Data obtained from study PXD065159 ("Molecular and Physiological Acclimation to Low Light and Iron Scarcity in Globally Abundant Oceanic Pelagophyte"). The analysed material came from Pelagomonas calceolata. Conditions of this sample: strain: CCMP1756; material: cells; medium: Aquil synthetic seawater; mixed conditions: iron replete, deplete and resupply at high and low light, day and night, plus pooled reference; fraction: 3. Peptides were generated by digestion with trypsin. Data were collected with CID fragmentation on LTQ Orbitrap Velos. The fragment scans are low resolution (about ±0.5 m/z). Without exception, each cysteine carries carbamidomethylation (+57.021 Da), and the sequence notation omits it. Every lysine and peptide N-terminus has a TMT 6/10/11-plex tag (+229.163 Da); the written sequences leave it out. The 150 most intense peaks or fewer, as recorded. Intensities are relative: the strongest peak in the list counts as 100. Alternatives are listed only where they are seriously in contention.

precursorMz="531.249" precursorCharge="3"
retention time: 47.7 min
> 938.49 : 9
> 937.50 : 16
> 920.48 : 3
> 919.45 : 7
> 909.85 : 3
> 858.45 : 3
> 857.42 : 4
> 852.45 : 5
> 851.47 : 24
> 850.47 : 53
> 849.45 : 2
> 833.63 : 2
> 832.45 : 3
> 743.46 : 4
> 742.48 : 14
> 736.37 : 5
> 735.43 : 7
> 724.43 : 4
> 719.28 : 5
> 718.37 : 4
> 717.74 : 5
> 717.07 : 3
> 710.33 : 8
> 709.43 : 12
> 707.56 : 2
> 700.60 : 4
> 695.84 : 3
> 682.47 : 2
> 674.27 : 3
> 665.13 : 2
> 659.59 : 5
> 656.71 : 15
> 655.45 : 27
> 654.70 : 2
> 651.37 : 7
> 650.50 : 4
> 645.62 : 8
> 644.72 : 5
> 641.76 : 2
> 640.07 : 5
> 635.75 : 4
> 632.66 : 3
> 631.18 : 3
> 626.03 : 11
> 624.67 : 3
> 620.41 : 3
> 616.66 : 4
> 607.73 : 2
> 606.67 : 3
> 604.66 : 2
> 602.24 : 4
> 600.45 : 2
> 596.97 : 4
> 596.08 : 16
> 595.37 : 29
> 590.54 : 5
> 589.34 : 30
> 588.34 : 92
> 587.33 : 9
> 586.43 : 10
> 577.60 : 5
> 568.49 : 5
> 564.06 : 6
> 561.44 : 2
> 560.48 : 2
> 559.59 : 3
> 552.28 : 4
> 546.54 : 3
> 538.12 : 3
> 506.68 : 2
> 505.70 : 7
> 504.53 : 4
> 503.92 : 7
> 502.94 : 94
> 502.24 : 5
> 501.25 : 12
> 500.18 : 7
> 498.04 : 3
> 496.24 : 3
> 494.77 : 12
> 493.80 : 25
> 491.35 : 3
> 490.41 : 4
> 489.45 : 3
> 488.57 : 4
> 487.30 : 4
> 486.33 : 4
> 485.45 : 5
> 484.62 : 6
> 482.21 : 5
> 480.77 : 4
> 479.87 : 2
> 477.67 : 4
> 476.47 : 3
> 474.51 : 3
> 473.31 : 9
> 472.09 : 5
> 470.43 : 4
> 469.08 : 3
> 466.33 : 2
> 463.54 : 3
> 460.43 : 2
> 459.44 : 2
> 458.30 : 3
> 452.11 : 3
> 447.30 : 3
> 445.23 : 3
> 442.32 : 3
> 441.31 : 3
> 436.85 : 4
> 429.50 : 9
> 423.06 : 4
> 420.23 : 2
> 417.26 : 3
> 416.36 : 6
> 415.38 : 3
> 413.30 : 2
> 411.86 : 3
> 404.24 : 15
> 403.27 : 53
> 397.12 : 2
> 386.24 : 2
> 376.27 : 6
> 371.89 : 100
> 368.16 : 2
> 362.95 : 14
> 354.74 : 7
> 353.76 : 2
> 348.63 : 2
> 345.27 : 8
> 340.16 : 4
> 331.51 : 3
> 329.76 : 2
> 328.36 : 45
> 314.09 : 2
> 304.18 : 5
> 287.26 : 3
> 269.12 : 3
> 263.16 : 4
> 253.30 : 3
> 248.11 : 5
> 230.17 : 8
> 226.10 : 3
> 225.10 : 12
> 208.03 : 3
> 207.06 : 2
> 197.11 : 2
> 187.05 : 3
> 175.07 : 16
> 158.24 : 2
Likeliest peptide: WGDFDSHDVER 99%
PTMs: only the fixed ones
Theoretical neutral mass: 1590.7266 Da
Matched intensity: 60%
Cleavages seen: 9 of 10
Neutral mass: 1590.725 Da
Order not fixed by the main ion series: H7-D8
Peak assignments: 175.07 is y1, 304.18 is y2, 403.27 is y3, 655.45 is y5, 328.36 is y5^2+, 742.48 is y6, 371.89 is y6^2+, 857.42 is y7, 429.50 is y7^2+, 502.94 is y8^2+, 416.36 is b1, 473.31 is b2, 588.34 is b3, 735.43 is b4, 850.47 is b5, 937.50 is b6, 595.37 is b8^2+, 709.43 is b10^2+, 501.25 is y4-NH3, 362.95 is y6-H2O^2+, 493.80 is y8-H2O^2+, 586.43 is b8-H2O^2+, 404.24 is y3 isotope, 474.51 is b2 isotope, 502.24 is y4-NH3 isotope, 589.34 is b3 isotope, 743.46 is y6 isotope, 851.47 is b5 isotope, 938.49 is b6 isotope